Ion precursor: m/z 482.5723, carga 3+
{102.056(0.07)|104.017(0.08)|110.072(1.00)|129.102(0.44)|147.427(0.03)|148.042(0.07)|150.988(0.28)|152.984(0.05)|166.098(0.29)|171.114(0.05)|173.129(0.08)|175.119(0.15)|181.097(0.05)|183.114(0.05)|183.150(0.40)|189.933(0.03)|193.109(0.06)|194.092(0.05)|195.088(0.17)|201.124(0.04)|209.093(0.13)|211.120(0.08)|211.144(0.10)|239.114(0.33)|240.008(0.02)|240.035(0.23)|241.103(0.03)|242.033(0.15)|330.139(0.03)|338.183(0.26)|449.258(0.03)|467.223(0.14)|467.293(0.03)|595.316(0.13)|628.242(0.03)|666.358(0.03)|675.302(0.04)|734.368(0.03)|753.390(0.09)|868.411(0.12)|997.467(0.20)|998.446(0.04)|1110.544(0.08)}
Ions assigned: y1 +R at 175.119, y2 +Y at 338.183, y3 +E at 467.223, y4 +K at 595.316, y5 +A at 666.358, y6 +S at 753.390, y7 +D at 868.411, y8 +E at 997.467, y9 +I at 1110.544, b2 +HT at 239.114, a2 at 211.120, int PI-CO at 183.150, int PI at 211.144, Imm-E at 102.056, Imm-H at 110.072
Peptide candidates:
#1 HTPIEDSAKEYR, probability 0.99
Monoisotopic mass: 1444.6947 Da; Precursor error: +0.3 ppm; Backbone bonds with an ion: 10 of 11; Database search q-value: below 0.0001; Residues whose order the peaks leave open: H1-T2

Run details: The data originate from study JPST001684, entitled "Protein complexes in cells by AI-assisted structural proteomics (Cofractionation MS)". The sample is from Bacillus subtilis subsp. subtilis str. 168. Protease: trypsin. Which instrument? Q Exactive.